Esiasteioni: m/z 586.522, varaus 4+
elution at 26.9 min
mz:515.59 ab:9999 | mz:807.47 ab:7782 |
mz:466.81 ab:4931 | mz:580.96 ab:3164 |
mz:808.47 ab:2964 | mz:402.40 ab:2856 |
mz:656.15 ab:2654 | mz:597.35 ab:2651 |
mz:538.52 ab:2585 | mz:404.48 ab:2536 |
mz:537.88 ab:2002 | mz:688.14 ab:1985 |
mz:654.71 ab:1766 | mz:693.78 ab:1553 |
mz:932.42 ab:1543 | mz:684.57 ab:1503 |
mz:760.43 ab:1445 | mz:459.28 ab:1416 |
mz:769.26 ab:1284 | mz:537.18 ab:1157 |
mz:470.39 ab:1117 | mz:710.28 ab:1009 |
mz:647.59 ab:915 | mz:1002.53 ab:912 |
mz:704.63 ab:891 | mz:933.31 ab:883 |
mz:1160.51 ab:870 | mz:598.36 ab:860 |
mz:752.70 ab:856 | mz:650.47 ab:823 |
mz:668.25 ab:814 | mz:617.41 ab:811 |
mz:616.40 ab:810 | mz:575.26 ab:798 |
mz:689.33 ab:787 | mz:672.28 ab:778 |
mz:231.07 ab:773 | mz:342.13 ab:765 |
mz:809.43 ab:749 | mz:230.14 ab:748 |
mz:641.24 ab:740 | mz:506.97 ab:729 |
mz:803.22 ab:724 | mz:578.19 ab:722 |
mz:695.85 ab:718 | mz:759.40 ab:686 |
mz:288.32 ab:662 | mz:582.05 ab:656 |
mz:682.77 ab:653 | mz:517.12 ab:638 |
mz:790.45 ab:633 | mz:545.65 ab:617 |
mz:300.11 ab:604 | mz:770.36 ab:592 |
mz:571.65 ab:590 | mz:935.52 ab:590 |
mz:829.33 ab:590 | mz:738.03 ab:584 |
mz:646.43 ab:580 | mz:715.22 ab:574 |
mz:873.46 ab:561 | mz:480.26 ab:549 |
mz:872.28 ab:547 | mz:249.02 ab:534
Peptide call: HGHNELDEPMFTQPLMYQR (0.99)
Formula: C102H151N29O31S2
Theoretical neutral mass: 2342.0572 Da
Share of listed intensity explained: 57%
Cleavages seen: 10 of 18
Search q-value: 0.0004
Protein match: 2-oxoglutarate dehydrogenase, mitochondrial (ogdh-1, O61199)
Position in protein: 515-533
Taxon: Caenorhabditis elegans
Assigned peaks:
mz,ion
288.32,b5++
402.40,b7++
404.48,y6++
466.81,b8++
470.39,b12+++
515.59,b9++
575.26,b5
580.96,b10++
597.35,y4
598.36,y4 M+1
654.71,b11++
695.85,b12-H2O++
704.63,b12++
710.28,y5
769.26,b13++
790.45,y6-NH3
803.22,b7
807.47,y6
808.47,y6 M+1
932.42,b8
933.31,b8 M+1
935.52,y7
1160.51,b10

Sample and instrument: Material from Caenorhabditis elegans was analysed. Experimental condition: strain: N2; genotype: wild type; material: whole worms; time: young adult; extract: amyloid enrichment (water-recovered, NaCl-precipitated insoluble fraction). Digest: trypsin. Fragmentation: HCD; instrument: Orbitrap Fusion Lumos. Fragment tolerance: 0.5 m/z.